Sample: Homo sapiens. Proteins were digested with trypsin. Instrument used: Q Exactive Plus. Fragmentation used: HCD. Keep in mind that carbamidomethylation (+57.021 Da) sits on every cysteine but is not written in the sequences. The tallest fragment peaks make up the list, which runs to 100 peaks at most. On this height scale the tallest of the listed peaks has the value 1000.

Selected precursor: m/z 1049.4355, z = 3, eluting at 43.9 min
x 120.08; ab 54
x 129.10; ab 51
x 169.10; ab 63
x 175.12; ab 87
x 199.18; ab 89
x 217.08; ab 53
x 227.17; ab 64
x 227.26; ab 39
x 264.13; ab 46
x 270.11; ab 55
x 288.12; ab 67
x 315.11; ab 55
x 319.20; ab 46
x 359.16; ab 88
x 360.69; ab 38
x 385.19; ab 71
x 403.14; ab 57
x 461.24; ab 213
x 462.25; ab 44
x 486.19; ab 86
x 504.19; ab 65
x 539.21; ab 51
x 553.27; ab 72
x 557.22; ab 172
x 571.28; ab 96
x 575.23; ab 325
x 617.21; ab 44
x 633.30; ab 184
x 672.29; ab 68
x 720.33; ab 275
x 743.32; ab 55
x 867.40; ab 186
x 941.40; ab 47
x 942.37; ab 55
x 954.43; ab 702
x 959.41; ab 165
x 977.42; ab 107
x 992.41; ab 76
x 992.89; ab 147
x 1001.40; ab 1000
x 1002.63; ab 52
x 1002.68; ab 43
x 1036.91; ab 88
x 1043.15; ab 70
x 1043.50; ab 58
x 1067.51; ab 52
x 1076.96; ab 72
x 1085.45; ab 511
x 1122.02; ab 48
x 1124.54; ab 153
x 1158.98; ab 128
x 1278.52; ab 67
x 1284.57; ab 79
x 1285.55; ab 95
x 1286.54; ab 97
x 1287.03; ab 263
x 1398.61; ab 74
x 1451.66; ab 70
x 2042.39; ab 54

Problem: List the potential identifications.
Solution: ADTDTAPASFPAPGCCENCGISFSGDGTQR (confidence 99%)

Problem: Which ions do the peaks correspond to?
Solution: 175.12 (y1), 461.24 (y4), 633.30 (y6), 720.33 (y7), 867.40 (y8), 954.43 (y9), 1067.51 (y10), 1124.54 (y11), 1284.57 (y12), 1398.61 (y13), 1001.40 (y18(2+)), 1036.91 (y19(2+)), 1085.45 (y20(2+)), 1158.98 (y21(2+)), 1286.54 (y24(2+)), 288.12 (b3), 403.14 (b4), 504.19 (b5), 575.23 (b6), 672.29 (b7), 743.32 (b8), 977.42 (b10), 992.41 (y18-18(2+)), 992.89 (y18-17(2+)), 270.11 (b3-18), 486.19 (b5-18), 557.22 (b6-18), 959.41 (b10-18), 169.10 (int(AP)), 217.08 (int(DT)), 315.11 (int(PGC)), 571.28 (int(PASFPA)), 120.08 (imm(F)), 1287.03 (y24(2+) M+1)